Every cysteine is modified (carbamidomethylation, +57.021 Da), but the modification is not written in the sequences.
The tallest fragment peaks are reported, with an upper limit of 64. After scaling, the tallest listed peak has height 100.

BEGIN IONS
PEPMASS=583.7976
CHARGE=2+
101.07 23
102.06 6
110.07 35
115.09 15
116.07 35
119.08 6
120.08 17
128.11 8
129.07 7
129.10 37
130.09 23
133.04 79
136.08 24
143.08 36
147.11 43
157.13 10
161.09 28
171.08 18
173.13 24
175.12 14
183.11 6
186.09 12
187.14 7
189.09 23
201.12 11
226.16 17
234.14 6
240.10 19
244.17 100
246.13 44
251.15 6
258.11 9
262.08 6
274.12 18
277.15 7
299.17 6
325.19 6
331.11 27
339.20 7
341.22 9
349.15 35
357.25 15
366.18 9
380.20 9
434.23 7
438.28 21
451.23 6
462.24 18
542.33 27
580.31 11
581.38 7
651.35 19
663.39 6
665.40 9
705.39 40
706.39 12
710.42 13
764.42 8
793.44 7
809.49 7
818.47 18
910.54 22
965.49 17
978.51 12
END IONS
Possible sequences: {"STCLYGQLPK": "99%"}
Modified residues: only the fixed ones
Molecular formula: C51H83N13O16S
Calculated mass: 1165.5801 Da
Error: +0.4 ppm
Share of listed intensity explained: 51%
Bond coverage: 7 of 9
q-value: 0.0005
Observed mass: 1165.581 Da
Order taken from the database: S1-T2, G6-Q7
Marked peaks: y(2) = 244.17 | Imm-C(cam) = 133.04 | y(1) = 147.11 | y(6) = 705.39 | y(1)-H2O = 129.10 | int(YGQ) = 349.15 | a(2) = 161.09 | y(5) = 542.33 | b(3)-H2O = 331.11 | Imm-Y = 136.08 | y(1)-NH3 = 130.09 | Imm-Q = 101.07 | b(2) = 189.09 | b(2)-H2O = 171.08 | int(LYGQ) = 462.24 | y(7) = 818.47 | y(3) = 357.25 | y(8) = 978.51 | int(QLP) = 339.20 | int(GQL) = 299.17

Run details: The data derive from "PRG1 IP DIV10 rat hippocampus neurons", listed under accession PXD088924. The sample analysed here came from Rattus norvegicus. Recorded for this sample: material: primary hippocampal neurons, immunoprecipitate; time: 10 days in vitro. Protease: trypsin. Mass spectrometer used: Q Exactive HF-X. Fragment peaks have been charge-reduced to 1+ wherever their charge could be determined.